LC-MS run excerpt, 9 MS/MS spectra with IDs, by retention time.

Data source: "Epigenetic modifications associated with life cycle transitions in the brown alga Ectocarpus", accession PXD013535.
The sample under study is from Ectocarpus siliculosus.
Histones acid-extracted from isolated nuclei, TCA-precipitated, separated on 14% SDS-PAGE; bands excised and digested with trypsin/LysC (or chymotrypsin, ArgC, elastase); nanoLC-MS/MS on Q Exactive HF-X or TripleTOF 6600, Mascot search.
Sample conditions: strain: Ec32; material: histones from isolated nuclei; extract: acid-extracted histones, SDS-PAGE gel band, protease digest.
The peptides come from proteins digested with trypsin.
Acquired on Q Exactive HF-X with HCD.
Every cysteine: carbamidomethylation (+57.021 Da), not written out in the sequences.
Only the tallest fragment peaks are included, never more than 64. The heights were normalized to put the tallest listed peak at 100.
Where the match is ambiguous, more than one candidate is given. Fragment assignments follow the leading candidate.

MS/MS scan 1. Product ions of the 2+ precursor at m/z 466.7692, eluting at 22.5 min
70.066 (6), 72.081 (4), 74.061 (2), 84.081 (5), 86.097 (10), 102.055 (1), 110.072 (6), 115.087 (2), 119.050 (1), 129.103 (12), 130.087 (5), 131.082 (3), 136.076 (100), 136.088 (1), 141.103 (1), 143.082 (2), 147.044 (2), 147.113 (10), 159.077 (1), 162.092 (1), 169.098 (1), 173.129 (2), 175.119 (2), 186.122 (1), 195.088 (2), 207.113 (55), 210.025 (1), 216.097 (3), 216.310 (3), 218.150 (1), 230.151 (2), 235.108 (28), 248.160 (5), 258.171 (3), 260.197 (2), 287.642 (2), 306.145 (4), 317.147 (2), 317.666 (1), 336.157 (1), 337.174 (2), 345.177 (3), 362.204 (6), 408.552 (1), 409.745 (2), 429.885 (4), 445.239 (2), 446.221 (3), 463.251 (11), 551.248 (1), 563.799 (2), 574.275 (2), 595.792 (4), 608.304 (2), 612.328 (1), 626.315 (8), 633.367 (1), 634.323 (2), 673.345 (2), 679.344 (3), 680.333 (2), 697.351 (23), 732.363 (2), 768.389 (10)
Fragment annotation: {"y1 +K": 147.11, "y2 +L": 260.20, "b2 +HG": 195.09, "b4 +HL": 445.24, "b5 +E": 574.28, "b5 2+": 287.64, "b6 +V": 673.35, "b6 2+": 337.17, "y1-H2O": 129.10, "y1-NH3": 130.09, "imm V": 72.08, "imm K-NH3": 84.08, "imm L/I": 86.10, "imm E": 102.06, "imm H": 110.07}
Peptide: HGHLEVLK
Match probability: 90%
Looks chimeric with: YAAYTNTK [z=2] - b2 235.11, y2 248.16, b3 306.15, y3 362.20, y4 463.25, y5 626.32, y6 697.35, y7 768.39

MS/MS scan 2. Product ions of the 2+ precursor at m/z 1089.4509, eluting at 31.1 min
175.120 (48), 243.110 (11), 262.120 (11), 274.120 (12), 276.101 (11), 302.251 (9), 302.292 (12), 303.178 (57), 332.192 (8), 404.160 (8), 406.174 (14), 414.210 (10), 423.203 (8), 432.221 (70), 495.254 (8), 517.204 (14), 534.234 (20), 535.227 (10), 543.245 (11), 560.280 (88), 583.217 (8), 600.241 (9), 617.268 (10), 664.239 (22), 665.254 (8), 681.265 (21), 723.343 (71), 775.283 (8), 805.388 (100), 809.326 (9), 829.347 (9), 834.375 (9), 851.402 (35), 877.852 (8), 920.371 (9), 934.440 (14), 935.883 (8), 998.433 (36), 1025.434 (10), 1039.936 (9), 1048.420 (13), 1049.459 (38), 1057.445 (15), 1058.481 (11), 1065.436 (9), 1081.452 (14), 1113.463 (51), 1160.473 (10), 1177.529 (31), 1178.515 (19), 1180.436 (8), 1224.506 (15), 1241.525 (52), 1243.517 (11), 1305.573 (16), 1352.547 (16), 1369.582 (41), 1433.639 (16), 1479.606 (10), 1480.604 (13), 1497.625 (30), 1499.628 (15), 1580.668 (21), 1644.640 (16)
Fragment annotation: {"y1 +R": 175.12, "y2 +Q": 303.18, "y3 +E": 432.22, "y4 +Q": 560.28, "y5 +Y": 723.34, "y6 +Q": 851.40, "y7 +M[Oxidation]": 998.43, "y8 +D": 1113.46, "y9 +Q": 1241.53, "y10 +Q": 1369.58, "b4": 406.17, "b5 +Q": 534.23, "b6 +M[Oxidation]": 681.27, "b7 +Q": 809.33, "b9 +QQ": 1065.44, "y3-H2O": 414.21, "y6-NH3": 834.38, "y7-CH4SO": 934.44, "y8-CH4SO": 1049.46, "y9-CH4SO": 1177.53, "y9-NH3": 1224.51, "y10-NH3": 1352.55, "y11-CH4SO": 1433.64, "y11-NH3": 1480.60, "y12-CH4SO": 1580.67, "b3-H2O": 274.12, "b5-NH3": 517.20, "b6-CH4SO": 617.27, "b6-NH3": 664.24, "b9-NH3": 1048.42, "internal NQ": 243.11, "internal FN": 262.12, "internal QM[Oxidation]": 276.10, "internal QM[Oxidation]Q": 404.16}
Peptide: GSFNQM[Oxidation]QQQDM[Oxidation]QYQEQR
Match probability: 99%

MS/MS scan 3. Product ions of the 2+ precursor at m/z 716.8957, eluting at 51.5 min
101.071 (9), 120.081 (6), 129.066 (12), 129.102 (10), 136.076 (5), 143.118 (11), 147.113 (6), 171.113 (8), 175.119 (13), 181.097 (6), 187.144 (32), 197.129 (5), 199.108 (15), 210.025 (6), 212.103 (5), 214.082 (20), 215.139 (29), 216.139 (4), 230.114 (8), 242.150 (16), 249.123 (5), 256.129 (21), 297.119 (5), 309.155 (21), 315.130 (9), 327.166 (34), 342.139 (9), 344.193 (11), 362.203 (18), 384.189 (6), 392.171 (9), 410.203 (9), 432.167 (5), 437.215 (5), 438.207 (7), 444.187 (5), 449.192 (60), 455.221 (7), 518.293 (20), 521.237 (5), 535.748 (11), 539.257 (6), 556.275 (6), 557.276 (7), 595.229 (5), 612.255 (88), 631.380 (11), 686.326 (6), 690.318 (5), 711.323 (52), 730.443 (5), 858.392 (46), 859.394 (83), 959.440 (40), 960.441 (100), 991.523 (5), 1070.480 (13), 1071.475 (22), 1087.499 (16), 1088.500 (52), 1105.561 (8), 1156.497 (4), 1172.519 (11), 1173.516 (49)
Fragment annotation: {"y1 +K": 147.11, "y3 +SQ": 362.20, "y5 +GV": 518.29, "y6 +I": 631.38, "y7 +V": 730.44, "y9 +NM[Oxidation]": 991.52, "y10 +N": 1105.56, "b2 +TL": 215.14, "y1-H2O": 129.10, "y3-H2O": 344.19, "b2-H2O": 197.13, "a2": 187.14, "imm Q": 101.07}
Peptide: TLINNM[Oxidation]VIGVSQK
Match probability: 90%

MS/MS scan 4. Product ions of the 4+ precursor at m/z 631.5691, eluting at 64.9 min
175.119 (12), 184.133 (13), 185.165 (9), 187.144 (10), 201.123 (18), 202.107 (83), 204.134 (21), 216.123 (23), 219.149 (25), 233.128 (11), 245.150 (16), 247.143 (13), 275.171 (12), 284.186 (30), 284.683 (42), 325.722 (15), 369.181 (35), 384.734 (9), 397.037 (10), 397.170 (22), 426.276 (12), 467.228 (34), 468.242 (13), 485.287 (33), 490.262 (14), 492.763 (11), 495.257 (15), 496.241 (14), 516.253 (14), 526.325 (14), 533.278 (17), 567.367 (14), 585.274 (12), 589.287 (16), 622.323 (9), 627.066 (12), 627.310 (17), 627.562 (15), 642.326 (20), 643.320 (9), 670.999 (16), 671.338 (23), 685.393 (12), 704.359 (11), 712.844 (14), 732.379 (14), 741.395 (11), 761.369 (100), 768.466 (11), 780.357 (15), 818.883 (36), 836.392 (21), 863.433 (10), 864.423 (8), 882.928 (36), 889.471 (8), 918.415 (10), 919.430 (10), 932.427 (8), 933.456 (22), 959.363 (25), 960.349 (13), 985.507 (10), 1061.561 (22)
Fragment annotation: {"y2 +GK": 204.13, "y3 +A": 275.17, "y13 2+": 712.84, "y14 2+ +P": 761.37, "y15 2+ +D": 818.88, "y16 2+ +K": 882.93, "y18 3+ +FV": 671.00, "y8-H2O": 919.43, "b4-NH3": 397.17, "b5-H2O": 495.26, "b5-NH3": 496.24, "b6-H2O": 642.33, "b7-H2O": 741.40, "b9-NH3": 985.51, "b9-H2O 2+": 492.76, "precursor-H2O 4+": 627.07, "precursor-NH3 4+": 627.31, "internal FVKD": 490.26, "precursor-NH3 4+ isotope": 627.56, "y18 3+ isotope": 671.34}
Peptide: QGDLVFVKDPYGIGPRDDEFAGK
Match probability: 90%

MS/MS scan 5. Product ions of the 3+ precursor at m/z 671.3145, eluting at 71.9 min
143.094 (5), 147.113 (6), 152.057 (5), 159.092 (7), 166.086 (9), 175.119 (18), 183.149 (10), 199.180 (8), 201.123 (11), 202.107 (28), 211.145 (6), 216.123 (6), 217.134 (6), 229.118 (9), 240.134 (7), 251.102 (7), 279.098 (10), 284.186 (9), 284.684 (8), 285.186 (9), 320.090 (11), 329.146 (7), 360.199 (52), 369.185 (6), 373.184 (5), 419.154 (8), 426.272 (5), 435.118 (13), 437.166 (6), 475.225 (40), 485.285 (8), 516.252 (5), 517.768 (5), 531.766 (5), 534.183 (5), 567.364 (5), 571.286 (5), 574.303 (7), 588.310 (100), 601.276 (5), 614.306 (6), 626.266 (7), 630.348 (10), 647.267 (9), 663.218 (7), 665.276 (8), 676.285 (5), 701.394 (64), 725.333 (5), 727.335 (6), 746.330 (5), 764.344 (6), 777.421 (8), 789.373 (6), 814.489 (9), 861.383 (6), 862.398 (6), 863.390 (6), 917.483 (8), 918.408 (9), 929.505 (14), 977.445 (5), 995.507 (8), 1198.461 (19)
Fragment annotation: {"y1 +R": 175.12, "y3 +GQ": 360.20, "y4 +D": 475.23, "y5 +L": 588.31, "y6 +I": 701.39, "y8 +DL": 929.51, "b2 +YD": 279.10, "b4 +GT": 437.17, "b6 +VE": 665.28, "b7 +V": 764.34, "b11": 1198.46, "y5-NH3": 571.29, "b4-H2O": 419.15, "b6-H2O": 647.27, "b7-H2O": 746.33, "a2": 251.10, "internal TV": 201.12, "internal VE": 229.12, "internal DGM[Oxidation]": 320.09, "internal DGM[Oxidation]D": 435.12}
Peptide: YDGTVEVDGM[Oxidation]DLILDGQR
Match probability: 99%

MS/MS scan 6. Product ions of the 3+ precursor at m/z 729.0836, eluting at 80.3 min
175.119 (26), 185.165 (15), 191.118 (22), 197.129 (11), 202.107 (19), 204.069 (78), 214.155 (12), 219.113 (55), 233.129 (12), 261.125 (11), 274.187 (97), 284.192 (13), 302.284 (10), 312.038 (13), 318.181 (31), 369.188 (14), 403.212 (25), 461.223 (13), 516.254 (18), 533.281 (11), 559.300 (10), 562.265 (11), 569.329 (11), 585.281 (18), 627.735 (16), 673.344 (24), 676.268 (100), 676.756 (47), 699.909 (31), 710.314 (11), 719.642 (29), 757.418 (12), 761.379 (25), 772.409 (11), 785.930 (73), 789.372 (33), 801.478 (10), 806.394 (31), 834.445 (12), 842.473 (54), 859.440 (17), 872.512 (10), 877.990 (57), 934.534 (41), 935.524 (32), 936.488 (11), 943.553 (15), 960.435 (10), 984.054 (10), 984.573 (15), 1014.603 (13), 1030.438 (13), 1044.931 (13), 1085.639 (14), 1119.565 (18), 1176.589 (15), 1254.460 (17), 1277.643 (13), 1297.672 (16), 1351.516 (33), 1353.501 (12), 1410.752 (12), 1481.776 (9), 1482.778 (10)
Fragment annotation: {"y1 +R": 175.12, "y2 +V": 274.19, "y14 2+": 757.42, "y15 2+ +G": 785.93, "y16 2+ +L": 842.47, "y17 2+ +A": 877.99, "y18 2+ +L": 934.53, "b2 +FA": 219.11, "b3 +V": 318.18, "b14 2+": 699.91, "a2": 191.12}
Peptide: FAVLALGDGVTVVRPLTSDVR
Match probability: 90%

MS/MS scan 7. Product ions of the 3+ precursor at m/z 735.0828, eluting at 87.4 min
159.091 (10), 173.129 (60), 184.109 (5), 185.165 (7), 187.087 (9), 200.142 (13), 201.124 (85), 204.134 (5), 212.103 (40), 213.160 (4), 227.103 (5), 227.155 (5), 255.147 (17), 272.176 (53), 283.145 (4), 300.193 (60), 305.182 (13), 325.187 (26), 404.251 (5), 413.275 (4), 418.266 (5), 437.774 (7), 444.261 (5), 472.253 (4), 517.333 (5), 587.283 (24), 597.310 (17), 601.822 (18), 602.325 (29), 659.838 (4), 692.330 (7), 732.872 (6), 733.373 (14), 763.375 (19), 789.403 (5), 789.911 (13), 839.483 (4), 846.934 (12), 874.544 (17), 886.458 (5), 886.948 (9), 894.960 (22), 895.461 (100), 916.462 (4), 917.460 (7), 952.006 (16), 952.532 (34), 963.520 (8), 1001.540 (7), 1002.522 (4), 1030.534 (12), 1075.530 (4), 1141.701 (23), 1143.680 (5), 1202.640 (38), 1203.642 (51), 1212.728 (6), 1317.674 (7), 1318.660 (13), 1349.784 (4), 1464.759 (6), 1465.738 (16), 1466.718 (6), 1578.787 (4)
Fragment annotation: {"y3 +GTK": 305.18, "y4 +V": 404.25, "y5 +L": 517.33, "y8 +PFI": 874.54, "y8 2+": 437.77, "y11 +PGI": 1141.70, "y12 +A": 1212.73, "y13 +H": 1349.78, "y16 2+ +LQS": 839.48, "y18 2+ +PE": 952.53, "a2": 272.18, "imm W": 159.09}
Peptide: WIPELQSHAPGIPFILVGTK
Match probability: 90%
Looks chimeric with: TVVLPNIFDPSELRSDITGK [z=3] - b2 201.12, y2 204.13, b3 300.19, b4 413.28, y4 418.27, y11 1202.64

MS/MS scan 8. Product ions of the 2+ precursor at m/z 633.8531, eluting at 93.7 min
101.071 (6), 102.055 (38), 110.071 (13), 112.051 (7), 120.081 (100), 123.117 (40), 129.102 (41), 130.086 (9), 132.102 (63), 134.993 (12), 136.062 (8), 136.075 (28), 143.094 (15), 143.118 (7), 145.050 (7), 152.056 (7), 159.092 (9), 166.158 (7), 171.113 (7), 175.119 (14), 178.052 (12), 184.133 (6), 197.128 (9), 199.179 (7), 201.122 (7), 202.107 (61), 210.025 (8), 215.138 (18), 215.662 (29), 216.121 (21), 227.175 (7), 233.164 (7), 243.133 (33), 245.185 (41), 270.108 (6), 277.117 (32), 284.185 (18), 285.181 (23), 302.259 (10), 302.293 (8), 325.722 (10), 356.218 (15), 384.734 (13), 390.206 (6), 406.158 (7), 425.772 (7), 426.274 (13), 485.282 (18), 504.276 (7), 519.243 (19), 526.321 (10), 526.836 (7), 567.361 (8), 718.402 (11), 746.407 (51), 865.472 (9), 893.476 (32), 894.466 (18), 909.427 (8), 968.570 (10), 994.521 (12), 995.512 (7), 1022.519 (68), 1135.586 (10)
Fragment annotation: {"y1 +I": 132.10, "y2 +I": 245.19, "b4": 504.28, "b6 +EI": 746.41, "b7 +F": 893.48, "b8 +E": 1022.52, "y2-H2O": 227.18, "y3-H2O": 356.22, "a8": 994.52, "internal FEE": 406.16, "internal FEEI": 519.24, "imm E": 102.06, "imm F": 120.08}
Peptide: KVFEEIFEII
Match probability: 99%

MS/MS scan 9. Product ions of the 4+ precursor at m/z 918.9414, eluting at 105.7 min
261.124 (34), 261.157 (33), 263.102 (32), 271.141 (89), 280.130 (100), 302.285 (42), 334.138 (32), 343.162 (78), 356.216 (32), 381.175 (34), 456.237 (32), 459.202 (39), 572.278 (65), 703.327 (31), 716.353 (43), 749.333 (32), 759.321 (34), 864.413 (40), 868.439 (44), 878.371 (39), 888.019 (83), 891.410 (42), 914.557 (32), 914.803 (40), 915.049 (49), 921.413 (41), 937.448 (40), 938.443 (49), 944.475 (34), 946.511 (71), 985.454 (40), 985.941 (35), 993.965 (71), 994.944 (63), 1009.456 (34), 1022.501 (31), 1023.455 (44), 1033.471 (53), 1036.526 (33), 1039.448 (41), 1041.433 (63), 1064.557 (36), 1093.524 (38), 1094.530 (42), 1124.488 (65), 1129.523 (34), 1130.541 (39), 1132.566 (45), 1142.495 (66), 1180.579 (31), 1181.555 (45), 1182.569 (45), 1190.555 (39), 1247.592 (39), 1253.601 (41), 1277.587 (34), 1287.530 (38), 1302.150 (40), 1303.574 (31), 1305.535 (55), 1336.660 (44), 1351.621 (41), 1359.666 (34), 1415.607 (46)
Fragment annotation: {"y2 +FN": 280.13, "y3 +T": 381.18, "y7": 759.32, "b3 +AAQ": 271.14, "b5 +MG": 459.20, "b6 +I": 572.28, "b18 2+": 993.97, "b21 2+ +PYI": 1180.58, "b24 2+ +IND": 1351.62, "y2-NH3": 263.10, "y22-H2O 2+": 1253.60, "b10-NH3": 1033.47, "b17-NH3 2+": 921.41, "b18-NH3 2+": 985.45, "internal IND": 343.16}
Peptide: AAQMGILAM[Oxidation]M[Oxidation]VHEELSNQPYIINDLVGASYTFN
Match probability: 90%